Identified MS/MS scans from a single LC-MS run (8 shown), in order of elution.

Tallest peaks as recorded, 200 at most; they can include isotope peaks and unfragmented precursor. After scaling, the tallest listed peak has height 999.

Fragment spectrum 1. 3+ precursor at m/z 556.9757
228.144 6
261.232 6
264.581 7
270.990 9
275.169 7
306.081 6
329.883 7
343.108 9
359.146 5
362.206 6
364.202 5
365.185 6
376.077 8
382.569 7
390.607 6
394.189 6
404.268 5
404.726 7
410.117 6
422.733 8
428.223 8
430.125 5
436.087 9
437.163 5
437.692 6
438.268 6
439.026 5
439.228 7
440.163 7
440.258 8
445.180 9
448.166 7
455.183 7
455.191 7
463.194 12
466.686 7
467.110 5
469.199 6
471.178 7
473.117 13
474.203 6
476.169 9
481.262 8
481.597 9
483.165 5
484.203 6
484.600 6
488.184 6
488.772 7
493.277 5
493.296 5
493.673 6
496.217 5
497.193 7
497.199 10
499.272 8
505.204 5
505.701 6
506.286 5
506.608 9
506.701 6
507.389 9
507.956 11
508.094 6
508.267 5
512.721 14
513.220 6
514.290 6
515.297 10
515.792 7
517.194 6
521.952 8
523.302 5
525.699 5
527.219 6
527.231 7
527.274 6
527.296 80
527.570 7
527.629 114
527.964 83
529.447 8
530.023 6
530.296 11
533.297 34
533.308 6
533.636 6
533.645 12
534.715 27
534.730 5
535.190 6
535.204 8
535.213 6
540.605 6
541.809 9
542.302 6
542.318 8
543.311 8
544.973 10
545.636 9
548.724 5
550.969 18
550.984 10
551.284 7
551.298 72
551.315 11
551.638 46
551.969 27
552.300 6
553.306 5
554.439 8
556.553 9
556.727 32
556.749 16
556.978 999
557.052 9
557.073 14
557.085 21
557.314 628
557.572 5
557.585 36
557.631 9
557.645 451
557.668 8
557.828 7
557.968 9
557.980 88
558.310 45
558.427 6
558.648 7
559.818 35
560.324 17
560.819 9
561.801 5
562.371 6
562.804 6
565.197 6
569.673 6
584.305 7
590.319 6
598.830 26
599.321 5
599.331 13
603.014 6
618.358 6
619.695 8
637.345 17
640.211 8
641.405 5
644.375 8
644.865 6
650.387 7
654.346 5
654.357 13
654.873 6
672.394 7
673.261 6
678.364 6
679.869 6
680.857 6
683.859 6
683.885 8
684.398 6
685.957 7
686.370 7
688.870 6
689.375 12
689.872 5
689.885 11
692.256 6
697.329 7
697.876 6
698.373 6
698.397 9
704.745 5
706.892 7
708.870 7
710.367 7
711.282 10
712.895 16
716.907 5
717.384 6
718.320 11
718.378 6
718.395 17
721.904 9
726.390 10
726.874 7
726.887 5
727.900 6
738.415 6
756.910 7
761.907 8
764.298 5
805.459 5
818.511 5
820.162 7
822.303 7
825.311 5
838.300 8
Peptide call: RAPPETRVSQGKSGKA
Match confidence: fairly confident
Assigned peaks: 228.144 b2; 275.169 y3; 362.206 y4; 404.726 b7^2; 422.733 y9-17^2; 481.262 y14^3; 481.597 y14^3 M+1; 488.772 b9-18^2; 523.302 a5; 530.296 y6-17; 550.969 p-18^3; 551.298 b5; 556.978 p^3; 559.818 y11^2; 560.324 y11^2 M+1; 561.801 b10^2; 590.319 b11^2; 654.357 b12^2; 688.870 b13-18^2; 689.375 b13-17^2; 689.872 b13-17^2 M+1; 697.876 b13^2; 698.373 b13^2 M+1; 717.384 b14-18^2; 726.390 b14^2; 726.887 b14^2 M+1; 756.910 y15^2

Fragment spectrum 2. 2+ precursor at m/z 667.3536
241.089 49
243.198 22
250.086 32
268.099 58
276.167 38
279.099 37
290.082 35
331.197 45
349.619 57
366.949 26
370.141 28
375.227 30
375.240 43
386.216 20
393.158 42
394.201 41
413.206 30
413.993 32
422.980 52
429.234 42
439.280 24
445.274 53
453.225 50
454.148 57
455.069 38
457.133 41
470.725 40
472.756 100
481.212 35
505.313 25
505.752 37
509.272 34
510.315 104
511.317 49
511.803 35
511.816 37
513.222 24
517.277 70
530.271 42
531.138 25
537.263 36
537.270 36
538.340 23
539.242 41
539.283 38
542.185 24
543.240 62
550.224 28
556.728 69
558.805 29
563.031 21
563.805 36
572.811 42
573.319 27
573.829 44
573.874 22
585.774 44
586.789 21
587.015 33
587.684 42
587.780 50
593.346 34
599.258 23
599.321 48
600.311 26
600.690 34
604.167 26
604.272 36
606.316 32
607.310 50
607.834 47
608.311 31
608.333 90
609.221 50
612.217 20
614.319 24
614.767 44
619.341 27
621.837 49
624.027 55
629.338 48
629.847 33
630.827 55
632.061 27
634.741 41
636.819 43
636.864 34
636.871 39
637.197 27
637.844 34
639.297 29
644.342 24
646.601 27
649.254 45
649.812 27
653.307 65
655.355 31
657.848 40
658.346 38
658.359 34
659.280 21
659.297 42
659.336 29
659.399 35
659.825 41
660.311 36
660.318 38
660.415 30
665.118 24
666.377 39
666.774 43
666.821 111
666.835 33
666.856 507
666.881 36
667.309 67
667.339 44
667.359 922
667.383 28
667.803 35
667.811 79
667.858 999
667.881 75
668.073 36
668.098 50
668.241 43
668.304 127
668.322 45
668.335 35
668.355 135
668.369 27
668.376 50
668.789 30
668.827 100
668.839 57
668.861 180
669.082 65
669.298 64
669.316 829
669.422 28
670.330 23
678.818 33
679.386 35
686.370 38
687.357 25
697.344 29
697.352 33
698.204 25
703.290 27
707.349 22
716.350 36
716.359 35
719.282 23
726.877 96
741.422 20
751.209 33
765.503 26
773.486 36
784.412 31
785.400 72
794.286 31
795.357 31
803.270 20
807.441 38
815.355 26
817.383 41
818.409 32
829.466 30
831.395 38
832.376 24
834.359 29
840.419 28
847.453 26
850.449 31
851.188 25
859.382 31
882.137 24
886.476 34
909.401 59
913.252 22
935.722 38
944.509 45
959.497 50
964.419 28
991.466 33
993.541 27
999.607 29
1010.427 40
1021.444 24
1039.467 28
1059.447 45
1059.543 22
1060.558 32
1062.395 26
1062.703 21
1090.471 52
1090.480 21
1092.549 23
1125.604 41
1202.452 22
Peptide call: FKVKDGPGGKEAT
Match confidence: fairly confident
Assigned peaks: 276.167 b2; 375.240 b3; 563.805 b11-17^2; 599.321 b12-17^2; 607.834 b12^2; 658.359 p-18^2; 659.336 y7; 667.359 p^2; 716.359 y8; 829.466 b8; 831.395 y9; 886.476 b9; 959.497 y10; 1125.604 b11-18

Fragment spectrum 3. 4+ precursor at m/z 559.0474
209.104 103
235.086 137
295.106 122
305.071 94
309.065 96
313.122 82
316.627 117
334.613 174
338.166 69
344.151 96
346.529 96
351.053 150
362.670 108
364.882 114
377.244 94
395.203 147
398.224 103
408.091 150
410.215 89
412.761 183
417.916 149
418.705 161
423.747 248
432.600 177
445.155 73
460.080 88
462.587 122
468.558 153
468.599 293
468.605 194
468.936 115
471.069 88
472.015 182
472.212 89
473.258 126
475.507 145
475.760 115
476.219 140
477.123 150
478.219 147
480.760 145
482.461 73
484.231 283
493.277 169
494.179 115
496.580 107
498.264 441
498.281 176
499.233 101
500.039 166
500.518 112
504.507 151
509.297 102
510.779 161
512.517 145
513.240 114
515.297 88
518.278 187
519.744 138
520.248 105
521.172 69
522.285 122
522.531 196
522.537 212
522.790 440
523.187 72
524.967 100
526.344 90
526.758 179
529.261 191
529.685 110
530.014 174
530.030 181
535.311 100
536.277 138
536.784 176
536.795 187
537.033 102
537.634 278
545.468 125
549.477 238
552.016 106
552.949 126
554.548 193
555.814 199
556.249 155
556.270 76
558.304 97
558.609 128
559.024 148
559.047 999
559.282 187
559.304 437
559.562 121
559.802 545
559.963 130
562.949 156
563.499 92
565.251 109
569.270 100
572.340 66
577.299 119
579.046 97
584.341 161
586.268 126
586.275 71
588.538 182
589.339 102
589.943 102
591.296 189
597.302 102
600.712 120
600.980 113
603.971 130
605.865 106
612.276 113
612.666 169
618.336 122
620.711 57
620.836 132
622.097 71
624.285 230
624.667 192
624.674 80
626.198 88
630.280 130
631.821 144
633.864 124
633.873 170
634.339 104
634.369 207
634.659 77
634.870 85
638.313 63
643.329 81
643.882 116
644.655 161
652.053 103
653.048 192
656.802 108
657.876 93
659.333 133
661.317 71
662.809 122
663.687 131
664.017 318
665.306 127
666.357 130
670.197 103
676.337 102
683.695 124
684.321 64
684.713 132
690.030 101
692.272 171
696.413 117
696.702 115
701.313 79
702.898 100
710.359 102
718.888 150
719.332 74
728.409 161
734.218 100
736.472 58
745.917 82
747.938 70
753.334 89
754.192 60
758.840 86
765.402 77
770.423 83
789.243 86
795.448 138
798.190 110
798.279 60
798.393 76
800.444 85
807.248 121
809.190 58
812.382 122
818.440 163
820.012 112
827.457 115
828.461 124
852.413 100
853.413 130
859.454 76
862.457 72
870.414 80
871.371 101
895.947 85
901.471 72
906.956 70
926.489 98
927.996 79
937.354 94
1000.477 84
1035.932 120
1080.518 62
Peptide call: FPHFDVSHGSAQVKGHGKKVA
Match confidence: fairly confident
Assigned peaks: 412.761 y8^2; 468.599 y14^3; 468.936 y14^3 M+1; 484.231 b8^2; 529.261 b4; 554.548 p-18^4; 556.249 b10^2; 559.047 p^4; 633.864 y13^2; 663.687 y19^3; 696.413 y7; 745.917 y15^2; 795.448 y16^2; 812.382 b7-18; 926.489 y18^2

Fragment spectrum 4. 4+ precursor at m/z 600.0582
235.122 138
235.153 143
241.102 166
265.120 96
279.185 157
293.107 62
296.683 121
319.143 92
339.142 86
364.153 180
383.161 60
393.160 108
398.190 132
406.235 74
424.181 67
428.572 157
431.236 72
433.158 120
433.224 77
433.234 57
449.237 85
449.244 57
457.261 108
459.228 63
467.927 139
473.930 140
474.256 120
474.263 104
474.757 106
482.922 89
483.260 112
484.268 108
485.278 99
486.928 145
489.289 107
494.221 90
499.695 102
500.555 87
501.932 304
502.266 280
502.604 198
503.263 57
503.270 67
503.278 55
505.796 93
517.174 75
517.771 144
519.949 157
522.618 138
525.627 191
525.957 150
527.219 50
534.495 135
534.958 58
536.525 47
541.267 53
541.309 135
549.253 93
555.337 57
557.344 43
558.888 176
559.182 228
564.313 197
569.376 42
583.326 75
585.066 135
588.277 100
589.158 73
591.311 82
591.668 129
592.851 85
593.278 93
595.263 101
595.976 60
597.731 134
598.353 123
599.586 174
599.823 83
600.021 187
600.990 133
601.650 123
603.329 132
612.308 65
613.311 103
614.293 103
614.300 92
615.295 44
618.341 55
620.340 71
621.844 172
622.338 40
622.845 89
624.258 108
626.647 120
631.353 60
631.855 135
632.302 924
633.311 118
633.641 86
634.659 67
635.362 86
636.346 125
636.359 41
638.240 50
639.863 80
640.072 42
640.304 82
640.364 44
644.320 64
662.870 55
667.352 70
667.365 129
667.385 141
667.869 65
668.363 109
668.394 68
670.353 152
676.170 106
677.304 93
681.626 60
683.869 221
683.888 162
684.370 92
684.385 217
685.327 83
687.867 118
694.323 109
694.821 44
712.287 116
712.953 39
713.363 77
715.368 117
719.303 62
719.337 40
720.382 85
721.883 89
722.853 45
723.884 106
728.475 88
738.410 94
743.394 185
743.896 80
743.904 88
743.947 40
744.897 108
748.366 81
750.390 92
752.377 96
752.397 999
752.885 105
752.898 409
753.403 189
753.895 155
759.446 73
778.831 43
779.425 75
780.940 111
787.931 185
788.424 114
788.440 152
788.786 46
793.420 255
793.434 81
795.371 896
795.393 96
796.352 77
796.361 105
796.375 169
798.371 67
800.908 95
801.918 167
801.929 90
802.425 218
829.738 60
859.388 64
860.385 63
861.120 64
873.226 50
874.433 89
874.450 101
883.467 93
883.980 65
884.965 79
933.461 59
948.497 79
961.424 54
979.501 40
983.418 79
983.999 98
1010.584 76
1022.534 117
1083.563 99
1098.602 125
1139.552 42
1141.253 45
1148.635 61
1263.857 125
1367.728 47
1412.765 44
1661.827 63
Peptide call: HPKTKAFVTHGGANGVYEAIYH
Match confidence: fairly confident
Assigned peaks: 235.122 b2; 296.683 b5^2; 319.143 y2; 364.153 int YEA; 398.190 y6^2; 482.922 b14^3; 483.260 b14^3 M+1; 501.932 b15^3; 502.266 b15^3 M+1; 502.604 b15^3 M+2; 503.263 y4; 505.796 b9^2; 534.958 b16^3; 588.277 y11-18^2; 614.293 y5-18; 615.295 y5-18 M+1; 631.353 b12^2; 632.302 y5; 633.311 y5 M+1; 685.327 y13-18^2; 694.323 y13^2; 694.821 y13^2 M+1; 715.368 b14-17^2; 723.884 b14^2; 743.394 b15-18^2; 743.896 b15-18^2 M+1; 752.397 b15^2; 752.898 b15^2 M+1; 753.403 b15^2 M+2; 793.420 b16-17^2; 793.434 b7-17; 795.371 y6; 801.929 b16^2; 874.450 b17-18^2; 883.467 b17^2; 933.461 y8-18; 1010.584 b9

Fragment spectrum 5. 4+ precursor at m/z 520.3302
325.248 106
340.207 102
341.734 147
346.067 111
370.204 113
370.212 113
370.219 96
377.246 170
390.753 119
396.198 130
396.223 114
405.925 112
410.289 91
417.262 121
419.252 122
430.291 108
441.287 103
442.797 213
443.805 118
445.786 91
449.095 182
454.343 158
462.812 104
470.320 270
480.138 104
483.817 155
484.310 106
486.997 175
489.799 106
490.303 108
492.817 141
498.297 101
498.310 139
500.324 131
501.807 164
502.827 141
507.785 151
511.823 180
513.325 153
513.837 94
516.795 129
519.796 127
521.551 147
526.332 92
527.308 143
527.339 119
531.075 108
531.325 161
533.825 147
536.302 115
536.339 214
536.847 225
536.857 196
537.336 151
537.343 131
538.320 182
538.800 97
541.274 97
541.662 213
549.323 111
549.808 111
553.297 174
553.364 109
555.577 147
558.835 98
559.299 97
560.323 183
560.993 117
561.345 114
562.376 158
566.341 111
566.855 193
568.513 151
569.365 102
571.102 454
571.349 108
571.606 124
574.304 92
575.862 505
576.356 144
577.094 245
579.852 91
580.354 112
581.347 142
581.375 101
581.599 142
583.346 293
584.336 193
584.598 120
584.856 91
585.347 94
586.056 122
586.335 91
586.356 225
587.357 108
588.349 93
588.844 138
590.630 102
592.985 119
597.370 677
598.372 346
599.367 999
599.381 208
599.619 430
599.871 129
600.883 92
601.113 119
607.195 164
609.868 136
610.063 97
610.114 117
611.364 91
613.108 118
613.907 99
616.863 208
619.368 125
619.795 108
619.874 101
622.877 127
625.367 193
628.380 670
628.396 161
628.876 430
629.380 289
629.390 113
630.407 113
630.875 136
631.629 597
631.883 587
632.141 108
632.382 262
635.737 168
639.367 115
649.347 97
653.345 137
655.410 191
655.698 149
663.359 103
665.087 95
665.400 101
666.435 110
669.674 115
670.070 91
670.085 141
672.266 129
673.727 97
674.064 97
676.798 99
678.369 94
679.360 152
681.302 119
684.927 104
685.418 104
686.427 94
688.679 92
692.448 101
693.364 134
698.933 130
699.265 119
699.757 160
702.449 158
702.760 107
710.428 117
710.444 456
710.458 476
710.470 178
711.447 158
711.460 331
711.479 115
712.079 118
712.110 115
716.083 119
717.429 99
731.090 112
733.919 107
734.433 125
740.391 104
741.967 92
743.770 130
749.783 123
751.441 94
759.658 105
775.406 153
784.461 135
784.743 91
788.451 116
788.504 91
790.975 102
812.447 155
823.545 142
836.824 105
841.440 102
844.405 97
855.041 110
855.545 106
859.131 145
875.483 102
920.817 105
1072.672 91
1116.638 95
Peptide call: AGQLKVIIPSPKRPVKLFS
Match confidence: fairly confident
Assigned peaks: 370.212 b4; 419.252 y11^3; 498.310 b5; 527.339 y9-18^2; 536.339 y9^2; 571.349 y10-17^2; 579.852 y10^2; 580.354 b6-17; 597.370 b6; 598.372 b6 M+1; 599.381 b6 M+2; 619.368 y11-18^2; 619.874 y11-18^2 M+1; 628.380 y11^2; 628.876 y11^2 M+1; 629.380 y11^2 M+2; 684.927 y12^2; 692.448 b7-18; 710.458 b7; 711.460 b7 M+1; 823.545 b8; 855.041 y15^2; 855.545 y15^2 M+1

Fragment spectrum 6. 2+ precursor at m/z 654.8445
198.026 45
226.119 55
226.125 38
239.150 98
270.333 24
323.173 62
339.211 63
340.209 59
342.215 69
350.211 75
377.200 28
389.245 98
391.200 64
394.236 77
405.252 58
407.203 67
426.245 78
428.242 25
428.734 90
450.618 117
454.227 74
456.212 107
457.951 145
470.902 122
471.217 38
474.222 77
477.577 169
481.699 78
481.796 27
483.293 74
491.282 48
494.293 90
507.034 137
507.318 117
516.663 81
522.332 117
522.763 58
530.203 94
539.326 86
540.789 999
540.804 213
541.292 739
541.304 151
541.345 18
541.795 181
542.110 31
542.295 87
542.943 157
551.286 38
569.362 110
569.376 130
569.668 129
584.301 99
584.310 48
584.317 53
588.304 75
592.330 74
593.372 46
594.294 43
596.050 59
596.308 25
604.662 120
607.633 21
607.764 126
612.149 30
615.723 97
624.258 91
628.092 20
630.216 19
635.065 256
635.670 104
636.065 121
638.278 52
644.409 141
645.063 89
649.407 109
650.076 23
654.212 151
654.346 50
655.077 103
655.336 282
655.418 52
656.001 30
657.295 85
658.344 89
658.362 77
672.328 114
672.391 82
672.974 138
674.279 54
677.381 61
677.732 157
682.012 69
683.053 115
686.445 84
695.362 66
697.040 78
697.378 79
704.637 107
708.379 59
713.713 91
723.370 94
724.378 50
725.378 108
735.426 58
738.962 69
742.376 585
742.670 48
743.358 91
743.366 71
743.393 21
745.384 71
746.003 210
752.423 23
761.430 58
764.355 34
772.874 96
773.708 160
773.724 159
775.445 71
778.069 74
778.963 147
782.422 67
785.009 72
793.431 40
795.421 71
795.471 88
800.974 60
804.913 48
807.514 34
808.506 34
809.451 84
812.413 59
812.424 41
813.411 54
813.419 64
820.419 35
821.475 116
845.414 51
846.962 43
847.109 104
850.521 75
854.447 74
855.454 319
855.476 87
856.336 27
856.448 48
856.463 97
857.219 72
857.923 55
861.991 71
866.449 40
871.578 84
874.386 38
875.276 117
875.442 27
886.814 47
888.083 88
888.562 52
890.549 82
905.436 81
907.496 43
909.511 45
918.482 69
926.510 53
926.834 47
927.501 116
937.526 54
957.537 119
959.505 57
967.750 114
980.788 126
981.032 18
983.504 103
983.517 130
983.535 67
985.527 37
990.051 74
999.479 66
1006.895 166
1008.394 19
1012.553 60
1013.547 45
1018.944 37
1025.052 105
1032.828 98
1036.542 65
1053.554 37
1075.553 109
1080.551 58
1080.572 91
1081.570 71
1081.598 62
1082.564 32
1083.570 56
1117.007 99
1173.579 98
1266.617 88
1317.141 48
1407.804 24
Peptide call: DLPGALSALSDLH
Match confidence: fairly confident
Assigned peaks: 226.119 int PGA; 454.227 b5; 471.217 y4; 540.789 y11^2; 541.292 y11^2 M+1; 541.795 y11^2 M+2; 542.295 y11^2 M+3; 584.301 y5; 725.378 b8; 742.376 y7; 855.454 y8; 907.496 b10-18; 926.510 y9; 983.517 y10; 1080.572 y11; 1081.570 y11 M+1; 1082.564 y11 M+2

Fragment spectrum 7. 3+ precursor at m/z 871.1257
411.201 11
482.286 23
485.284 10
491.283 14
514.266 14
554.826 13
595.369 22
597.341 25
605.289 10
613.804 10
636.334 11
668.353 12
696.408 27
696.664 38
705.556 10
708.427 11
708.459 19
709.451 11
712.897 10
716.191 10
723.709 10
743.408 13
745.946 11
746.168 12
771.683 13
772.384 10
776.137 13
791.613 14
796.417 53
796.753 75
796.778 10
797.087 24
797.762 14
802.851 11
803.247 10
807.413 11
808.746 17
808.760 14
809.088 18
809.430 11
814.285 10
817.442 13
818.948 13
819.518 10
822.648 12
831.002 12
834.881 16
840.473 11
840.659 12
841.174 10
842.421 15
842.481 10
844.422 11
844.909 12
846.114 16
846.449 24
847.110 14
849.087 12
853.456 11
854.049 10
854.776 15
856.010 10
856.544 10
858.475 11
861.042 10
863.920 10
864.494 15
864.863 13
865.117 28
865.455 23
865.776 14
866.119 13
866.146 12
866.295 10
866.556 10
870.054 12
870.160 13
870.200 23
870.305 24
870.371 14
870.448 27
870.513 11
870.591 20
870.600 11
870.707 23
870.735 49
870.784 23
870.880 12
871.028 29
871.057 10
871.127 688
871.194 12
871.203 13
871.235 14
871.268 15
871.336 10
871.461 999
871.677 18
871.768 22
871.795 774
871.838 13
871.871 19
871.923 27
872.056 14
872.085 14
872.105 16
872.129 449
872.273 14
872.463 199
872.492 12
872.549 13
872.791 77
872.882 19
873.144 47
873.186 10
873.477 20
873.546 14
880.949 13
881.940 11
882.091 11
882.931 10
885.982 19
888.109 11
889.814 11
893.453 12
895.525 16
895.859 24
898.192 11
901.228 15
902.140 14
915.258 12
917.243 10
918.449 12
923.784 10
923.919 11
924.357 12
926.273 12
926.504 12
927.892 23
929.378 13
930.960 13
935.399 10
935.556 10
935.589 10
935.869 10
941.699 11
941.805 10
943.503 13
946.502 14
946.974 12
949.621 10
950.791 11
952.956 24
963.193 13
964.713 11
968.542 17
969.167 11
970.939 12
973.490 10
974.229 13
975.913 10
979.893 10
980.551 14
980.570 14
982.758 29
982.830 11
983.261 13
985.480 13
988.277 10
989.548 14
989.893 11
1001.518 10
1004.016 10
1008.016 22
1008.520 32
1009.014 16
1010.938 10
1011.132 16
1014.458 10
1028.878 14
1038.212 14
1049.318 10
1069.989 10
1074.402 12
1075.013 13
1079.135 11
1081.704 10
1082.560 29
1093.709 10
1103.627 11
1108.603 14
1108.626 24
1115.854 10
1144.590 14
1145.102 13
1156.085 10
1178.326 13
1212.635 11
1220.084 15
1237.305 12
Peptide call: (-17.03)-QLPKFEDGDLTLYQSNAILRHLG
Match confidence: fairly confident
Assigned peaks: 482.286 y4; 595.369 y5; 597.341 b5; 708.459 y6; 743.408 y13^2; 796.417 y21^3; 796.753 y21^3 M+1; 797.087 y21^3 M+2; 865.117 p-18^3; 865.455 p-18^3 M+1; 871.127 p^3; 885.982 y16^2; 943.503 y17^2; 980.570 y9; 1008.016 y18^2; 1008.520 y18^2 M+1; 1009.014 y18^2 M+2; 1108.626 y10

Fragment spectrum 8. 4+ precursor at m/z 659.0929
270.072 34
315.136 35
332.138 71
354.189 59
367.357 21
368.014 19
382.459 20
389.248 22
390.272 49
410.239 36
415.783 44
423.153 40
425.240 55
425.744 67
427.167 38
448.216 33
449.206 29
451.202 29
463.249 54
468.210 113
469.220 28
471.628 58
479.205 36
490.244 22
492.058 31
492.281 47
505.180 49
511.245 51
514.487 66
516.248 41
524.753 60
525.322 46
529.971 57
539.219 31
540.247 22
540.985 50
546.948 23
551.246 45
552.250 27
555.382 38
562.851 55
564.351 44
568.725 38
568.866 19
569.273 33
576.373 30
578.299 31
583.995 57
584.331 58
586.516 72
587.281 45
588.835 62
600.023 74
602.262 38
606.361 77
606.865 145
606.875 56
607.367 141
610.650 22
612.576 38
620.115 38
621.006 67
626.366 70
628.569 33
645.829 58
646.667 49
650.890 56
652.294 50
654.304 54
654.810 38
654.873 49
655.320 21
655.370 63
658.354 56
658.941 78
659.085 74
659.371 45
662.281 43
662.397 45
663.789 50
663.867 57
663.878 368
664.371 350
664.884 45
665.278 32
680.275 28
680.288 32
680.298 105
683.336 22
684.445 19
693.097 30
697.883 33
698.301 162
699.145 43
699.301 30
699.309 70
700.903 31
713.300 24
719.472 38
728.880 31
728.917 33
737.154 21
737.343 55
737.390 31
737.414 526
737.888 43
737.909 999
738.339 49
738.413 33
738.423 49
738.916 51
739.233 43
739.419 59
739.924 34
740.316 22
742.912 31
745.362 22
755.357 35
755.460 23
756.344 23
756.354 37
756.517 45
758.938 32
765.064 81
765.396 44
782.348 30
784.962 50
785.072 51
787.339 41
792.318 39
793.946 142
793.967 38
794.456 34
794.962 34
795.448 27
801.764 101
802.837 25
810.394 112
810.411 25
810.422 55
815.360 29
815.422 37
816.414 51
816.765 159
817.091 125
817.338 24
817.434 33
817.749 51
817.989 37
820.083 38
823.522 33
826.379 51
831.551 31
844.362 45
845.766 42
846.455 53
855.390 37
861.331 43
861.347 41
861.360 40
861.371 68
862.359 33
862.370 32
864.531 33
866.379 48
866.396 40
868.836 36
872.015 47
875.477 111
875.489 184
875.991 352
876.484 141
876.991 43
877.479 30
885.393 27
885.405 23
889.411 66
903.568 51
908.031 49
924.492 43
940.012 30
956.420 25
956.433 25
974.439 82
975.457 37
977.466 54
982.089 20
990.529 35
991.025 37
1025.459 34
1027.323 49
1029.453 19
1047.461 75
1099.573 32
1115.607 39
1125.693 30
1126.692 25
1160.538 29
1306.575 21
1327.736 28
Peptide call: VSPGPTDTEYLFDSFFSLIKKGKG
Match confidence: fairly confident
Assigned peaks: 389.248 y4; 415.783 y8^2; 468.210 int PGPTD; 562.851 y10^2; 583.995 y15^3; 584.331 y15^3 M+1; 606.361 y11^2; 654.304 b7; 654.873 y12-18^2; 655.370 y12-17^2; 663.878 y12^2; 737.343 b8-18; 737.414 y13^2; 755.357 b8; 765.064 y20^3; 765.396 y20^3 M+1; 793.946 y14^2; 816.414 y22^3; 866.396 b9-18; 875.477 y15^2; 940.012 y16^2; 990.529 y17^2; 991.025 y17^2 M+1; 1029.453 b10-18; 1047.461 b10; 1160.538 b11

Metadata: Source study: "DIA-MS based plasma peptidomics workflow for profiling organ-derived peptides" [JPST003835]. This one is from Mus musculus. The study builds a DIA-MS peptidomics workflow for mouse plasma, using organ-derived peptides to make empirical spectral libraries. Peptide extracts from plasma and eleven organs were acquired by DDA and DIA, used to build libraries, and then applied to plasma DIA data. Protease treatment was omitted before the peptides were measured. Recorded on timsTOF HT.